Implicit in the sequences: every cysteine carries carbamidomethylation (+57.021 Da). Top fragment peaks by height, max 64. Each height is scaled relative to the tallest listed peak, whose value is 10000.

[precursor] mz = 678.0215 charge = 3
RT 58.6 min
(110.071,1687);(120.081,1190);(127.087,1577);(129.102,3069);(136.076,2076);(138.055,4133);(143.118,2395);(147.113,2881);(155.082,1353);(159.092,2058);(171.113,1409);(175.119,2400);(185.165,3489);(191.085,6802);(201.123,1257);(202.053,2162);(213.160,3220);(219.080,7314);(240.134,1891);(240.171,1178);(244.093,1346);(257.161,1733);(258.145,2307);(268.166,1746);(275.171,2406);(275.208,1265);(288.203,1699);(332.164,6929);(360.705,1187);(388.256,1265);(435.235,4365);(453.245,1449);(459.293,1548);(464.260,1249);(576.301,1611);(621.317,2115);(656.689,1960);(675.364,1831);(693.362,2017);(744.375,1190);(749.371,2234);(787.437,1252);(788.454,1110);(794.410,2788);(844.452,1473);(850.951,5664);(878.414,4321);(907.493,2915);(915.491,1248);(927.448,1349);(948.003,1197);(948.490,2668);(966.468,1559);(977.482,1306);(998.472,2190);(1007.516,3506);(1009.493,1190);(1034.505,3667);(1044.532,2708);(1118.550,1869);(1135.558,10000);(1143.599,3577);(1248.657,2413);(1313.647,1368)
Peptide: M[Oxidation]AIITTHLQYQQEAIQK [99%]
Bonds covered: 11 of 16; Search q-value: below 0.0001; Protein match: BLOC-1-related complex subunit 7 (Borcs7, Q9CRC6); Residues the ladder does not order: M1-A2, L8-Q9, Q11-E13
Peak identities:
219.08 b2
332.16 b3
191.09 a2
850.95 y14²⁺
1007.52 y8
129.10 y1-H2O
907.49 y15²⁺
147.11 y1
794.41 y13²⁺
1248.66 y10
275.17 y2
258.15 y2-NH3
136.08 Y immonium
693.36 y11²⁺
656.69 p-CH4SO³⁺
1118.55 y9-NH3
268.17 b3-CH4SO
257.16 y2-H2O
110.07 H immonium
459.29 y4
844.45 y7
453.25 internal ITTH
155.08 b2-CH4SO
388.26 y3
Likely co-fragmented peptide: AM[Oxidation]TGVEQWPYR, 2+, precursor 677.32. Ions: y1 175.12, y3 435.24, y4 621.32, y5 749.37, y6 878.41, y7 977.48, y8 1034.51, y9 1135.56

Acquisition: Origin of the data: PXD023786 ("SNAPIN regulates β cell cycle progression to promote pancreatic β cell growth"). The sample derives from Mus musculus. Conditions of this sample: strain: Min6; material: pancreatic beta cell line cells; treatment: anti-Flag pull-down; extract: Flag immunoprecipitation eluate. The digestion used trypsin. These are HCD spectra acquired on Orbitrap Fusion Lumos.